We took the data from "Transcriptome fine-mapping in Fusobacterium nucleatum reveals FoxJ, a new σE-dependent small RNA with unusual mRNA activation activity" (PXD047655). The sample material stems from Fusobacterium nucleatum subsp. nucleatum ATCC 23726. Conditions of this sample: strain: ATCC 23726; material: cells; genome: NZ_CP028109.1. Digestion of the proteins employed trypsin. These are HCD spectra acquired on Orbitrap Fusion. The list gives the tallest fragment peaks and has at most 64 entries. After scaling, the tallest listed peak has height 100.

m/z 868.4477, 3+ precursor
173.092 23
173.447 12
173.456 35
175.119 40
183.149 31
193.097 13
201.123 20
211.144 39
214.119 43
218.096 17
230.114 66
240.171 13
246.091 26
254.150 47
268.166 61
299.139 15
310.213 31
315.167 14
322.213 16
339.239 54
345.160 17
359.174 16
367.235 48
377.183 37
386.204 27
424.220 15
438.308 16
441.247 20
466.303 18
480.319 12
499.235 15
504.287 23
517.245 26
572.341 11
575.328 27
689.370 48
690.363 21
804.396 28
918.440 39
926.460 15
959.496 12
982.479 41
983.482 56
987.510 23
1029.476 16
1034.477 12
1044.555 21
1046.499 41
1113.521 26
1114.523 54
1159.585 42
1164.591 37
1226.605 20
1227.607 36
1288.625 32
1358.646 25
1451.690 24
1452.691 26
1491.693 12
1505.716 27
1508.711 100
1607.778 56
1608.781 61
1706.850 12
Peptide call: ATVNMIGPLVVGYEIQNDNAGSGKR 0.99
Precursor mass error: +1.5 ppm
Backbone bonds with an ion: 17 of 24
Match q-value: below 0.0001
Species: Fusobacterium nucleatum
Measured neutral mass: 2602.321 Da
Fragment assignments: 1508.711 -> y14 | 1608.781 -> y15 M+1 | 268.166 -> int IGP | 1607.778 -> y15 | 689.370 -> y7 | 367.235 -> int GPLV | 254.150 -> b3-H2O | 1159.585 -> y11 | 1046.499 -> y10 | 175.119 -> y1 | 918.440 -> y9 | 1288.625 -> y12 | 310.213 -> int PLV | 804.396 -> y8 | 386.204 -> b4 | 575.328 -> y6 | 517.245 -> b5 | 1452.691 -> y13 M+1 | 1451.690 -> y13 | 173.092 -> b2 | 987.510 -> y19²⁺ | 504.287 -> y5 | 466.303 -> int PLVVG | 345.160 -> int VNM | 359.174 -> int NMI | 1029.476 -> y10-NH3 | 499.235 -> b5-H2O | 315.167 -> int TVN | 1491.693 -> y14-NH3 | 1706.850 -> y16